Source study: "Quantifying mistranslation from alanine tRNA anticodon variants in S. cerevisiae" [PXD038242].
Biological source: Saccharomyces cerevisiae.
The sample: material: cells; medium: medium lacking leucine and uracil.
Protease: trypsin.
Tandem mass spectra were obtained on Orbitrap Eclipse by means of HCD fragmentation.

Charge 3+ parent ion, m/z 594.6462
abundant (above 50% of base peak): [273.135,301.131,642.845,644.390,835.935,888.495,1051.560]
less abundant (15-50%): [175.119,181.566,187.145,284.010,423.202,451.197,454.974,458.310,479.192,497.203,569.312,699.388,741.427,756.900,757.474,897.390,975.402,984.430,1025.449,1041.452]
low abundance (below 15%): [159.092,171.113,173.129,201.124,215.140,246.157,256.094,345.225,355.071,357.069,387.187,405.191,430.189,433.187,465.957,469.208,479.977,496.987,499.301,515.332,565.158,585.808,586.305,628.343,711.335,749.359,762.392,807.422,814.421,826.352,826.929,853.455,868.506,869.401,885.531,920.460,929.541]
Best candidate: LTEHC(cam)QGAQIWLK(ac)R
Posterior probability: 99%
PTMs: carbamidomethylation on C5 and acetylation on K13 | Theoretical neutral mass: 1780.9043 Da | Explained intensity: 21% | Bond coverage: 8 of 13 | From protein: Tryptophan synthase (TRP5, P00931) | Residues: 361-374 | Observed mass: 1780.917 Da | Residues whose order the peaks leave open: L1-T2, E3-G7
Ion assignments: y1 = 175.12, y2 = 345.23, y3 = 458.31, y4 = 644.39, y5 = 757.47, y6 = 885.53, b2 = 215.14, b7 = 826.35, b8 = 897.39, b9 = 1025.45, y6-NH3 = 868.51, a2 = 187.15, a8 = 869.40, immonium W = 159.09